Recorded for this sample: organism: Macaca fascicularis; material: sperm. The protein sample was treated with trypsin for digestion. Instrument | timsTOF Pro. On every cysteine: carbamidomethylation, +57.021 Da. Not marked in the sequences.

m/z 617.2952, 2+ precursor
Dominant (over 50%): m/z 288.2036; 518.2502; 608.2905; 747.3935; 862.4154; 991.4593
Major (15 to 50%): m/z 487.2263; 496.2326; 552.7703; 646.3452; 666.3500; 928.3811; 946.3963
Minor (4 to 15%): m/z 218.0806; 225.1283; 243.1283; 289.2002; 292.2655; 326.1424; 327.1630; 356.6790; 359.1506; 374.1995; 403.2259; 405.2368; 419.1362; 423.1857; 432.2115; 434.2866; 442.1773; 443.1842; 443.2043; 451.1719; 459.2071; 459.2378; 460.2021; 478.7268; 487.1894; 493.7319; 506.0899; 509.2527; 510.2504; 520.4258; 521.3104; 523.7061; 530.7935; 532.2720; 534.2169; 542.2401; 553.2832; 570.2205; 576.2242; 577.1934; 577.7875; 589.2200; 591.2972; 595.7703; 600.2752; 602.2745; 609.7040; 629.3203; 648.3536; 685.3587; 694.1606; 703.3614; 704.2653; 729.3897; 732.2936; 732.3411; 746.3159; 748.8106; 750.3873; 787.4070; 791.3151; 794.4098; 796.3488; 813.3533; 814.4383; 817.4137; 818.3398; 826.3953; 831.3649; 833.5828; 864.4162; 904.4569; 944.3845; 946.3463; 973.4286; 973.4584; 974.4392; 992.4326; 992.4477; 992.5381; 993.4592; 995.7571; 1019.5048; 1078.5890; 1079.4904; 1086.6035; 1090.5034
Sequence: ELEDTKDDLR
Match confidence: 99%
Formula: C50H84N14O22; Calculated mass: 1232.5885 Da; Error: -10.2 ppm; Bonds covered: 8 of 9; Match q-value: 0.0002; Order not shown by the fragments: L9-R10
Peak annotations:
608.2905,precursor-18^2+
747.3935,y6
991.4593,y8
518.2502,y4
862.4154,y7
288.2036,y2
946.3963,b8
646.3452,y5
496.2326,y8^2+
487.2263,y8-18^2+
552.7703,y9^2+
928.3811,b8-18
729.3897,y6-18
974.4392,y8-17
831.3649,b7
403.2259,y3
813.3533,b7-18
629.3203,y5-17
460.2021,int DTKD
459.2071,int LEDT
374.1995,y6^2+
243.1283,b2
359.1506,int KDD
973.4584,y8-18